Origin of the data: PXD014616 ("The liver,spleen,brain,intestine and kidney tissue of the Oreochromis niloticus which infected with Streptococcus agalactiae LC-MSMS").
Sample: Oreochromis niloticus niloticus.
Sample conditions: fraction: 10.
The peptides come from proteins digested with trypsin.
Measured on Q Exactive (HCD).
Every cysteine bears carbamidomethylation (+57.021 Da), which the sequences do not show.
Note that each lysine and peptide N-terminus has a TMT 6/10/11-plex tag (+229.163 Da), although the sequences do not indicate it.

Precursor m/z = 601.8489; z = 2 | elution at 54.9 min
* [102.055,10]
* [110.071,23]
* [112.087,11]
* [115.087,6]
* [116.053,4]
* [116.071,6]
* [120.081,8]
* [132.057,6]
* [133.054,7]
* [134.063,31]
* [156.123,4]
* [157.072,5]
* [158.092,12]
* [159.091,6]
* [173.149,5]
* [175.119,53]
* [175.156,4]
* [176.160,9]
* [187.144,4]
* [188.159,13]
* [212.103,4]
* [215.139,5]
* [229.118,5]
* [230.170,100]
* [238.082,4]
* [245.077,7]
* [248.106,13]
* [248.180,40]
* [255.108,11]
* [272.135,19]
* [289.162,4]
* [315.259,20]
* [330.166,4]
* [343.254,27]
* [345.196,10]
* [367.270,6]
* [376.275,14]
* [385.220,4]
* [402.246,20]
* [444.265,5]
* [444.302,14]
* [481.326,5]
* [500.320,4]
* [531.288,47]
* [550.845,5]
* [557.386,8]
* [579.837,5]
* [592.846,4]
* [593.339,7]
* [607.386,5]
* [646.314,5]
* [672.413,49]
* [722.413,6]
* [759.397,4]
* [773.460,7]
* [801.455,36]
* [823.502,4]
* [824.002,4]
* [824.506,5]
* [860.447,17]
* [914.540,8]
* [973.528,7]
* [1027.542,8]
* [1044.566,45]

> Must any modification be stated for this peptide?
None.

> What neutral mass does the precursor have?
Mass (neutral) 1201.683 Da, computed as (m/z − 1.00728) × 2.

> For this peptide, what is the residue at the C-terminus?
Arginine, symbol R.

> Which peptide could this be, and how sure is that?
1. LTLDELNR (confidence 0.99)

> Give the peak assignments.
{"y1": 175.12, "y2": 289.16, "y3": 402.25, "y4": 531.29, "y5": 646.31, "y6": 759.40, "y7": 860.45, "b1": 343.25, "b2": 444.30, "b3": 557.39, "b4": 672.41, "b5": 801.46, "b6": 914.54, "y1-NH3": 158.09, "y2-NH3": 272.14, "y3-NH3": 385.22, "a1": 315.26, "a5": 773.46, "precursor-H2O^2": 592.85, "precursor-NH3^2": 593.34, "int TL-CO": 187.14, "int TL": 215.14, "int LD": 229.12, "int DE": 245.08, "int TLD": 330.17, "E immonium": 102.06, "R-NH3 immonium": 112.09, "whole tag": 230.17}